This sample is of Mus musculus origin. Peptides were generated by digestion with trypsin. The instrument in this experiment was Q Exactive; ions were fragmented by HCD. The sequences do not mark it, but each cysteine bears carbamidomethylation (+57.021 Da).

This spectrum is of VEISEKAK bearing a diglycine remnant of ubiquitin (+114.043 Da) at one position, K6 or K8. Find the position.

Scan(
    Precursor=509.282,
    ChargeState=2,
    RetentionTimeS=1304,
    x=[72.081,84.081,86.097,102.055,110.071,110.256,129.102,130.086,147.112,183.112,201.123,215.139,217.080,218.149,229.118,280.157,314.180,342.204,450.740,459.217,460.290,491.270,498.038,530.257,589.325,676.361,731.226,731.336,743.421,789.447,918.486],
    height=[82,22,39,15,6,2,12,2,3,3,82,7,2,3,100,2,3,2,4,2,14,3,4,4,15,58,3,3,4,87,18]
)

K6 is the modified position, so the peptide reads VEISEK(gg)AK. When tested against y1 at 147.112 and y2 at 218.149, the placement at K6 holds and the placement at K8 does not.

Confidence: 0.99
Peak identities: 229.118 b2; 789.447 y6; 201.123 a2; 72.081 imm. V; 676.361 y5; 86.097 imm. L/I; 84.081 imm. K-NH3; 918.486 y7; 589.325 y4; 102.055 imm. E; 460.290 y3; 129.102 y1-H2O; 530.257 internal SEK(gg)A; 450.740 y7-H2O^2+; 218.149 y2; 147.112 y1; 314.180 internal K(gg)A; 459.217 internal SEK(gg); 217.080 internal SE; 342.204 b3; 130.086 y1-NH3